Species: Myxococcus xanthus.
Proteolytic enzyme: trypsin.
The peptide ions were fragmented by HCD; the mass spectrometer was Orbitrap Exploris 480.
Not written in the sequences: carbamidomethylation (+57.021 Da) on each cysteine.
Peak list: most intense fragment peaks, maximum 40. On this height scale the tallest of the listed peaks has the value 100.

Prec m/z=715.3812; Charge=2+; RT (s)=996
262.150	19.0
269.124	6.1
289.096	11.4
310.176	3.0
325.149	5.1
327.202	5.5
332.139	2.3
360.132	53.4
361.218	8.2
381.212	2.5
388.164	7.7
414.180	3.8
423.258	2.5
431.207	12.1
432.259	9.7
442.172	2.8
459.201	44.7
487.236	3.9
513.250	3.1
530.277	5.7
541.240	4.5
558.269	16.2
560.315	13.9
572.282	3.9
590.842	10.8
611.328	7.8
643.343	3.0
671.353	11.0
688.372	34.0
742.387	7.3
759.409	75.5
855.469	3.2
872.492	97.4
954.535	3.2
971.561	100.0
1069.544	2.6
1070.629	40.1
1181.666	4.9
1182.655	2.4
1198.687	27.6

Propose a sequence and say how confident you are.
- ACQVVLAQQAVSR | 0.99

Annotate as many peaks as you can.
| m/z | ion |
|---|---|
| 262.150 | y2 |
| 289.096 | internal-CQ |
| 327.202 | internal-QVV |
| 332.139 | a3 |
| 360.132 | b3 |
| 361.218 | y3 |
| 388.164 | internal-CQV |
| 431.207 | a4 |
| 432.259 | y4 |
| 442.172 | b4-NH3 |
| 459.201 | b4 |
| 487.236 | internal-CQVV |
| 530.277 | a5 |
| 541.240 | b5-NH3 |
| 558.269 | b5 |
| 560.315 | y5 |
| 590.842 | y11-H2O++ |
| 671.353 | b6 |
| 688.372 | y6 |
| 742.387 | b7 |
| 759.409 | y7 |
| 855.469 | y8-NH3 |
| 872.492 | y8 |
| 954.535 | y9-NH3 |
| 971.561 | y9 |
| 1069.544 | b10 |
| 1070.629 | y10 |
| 1181.666 | y11-NH3 |
| 1198.687 | y11 |

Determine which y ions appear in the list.
y2, y3, y4, y5, y6, y7, y8, y9, y10 and y11.

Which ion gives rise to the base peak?
m/z 971.561, ion y9, the last 9 residues (VLAQQAVSR), charge 1+.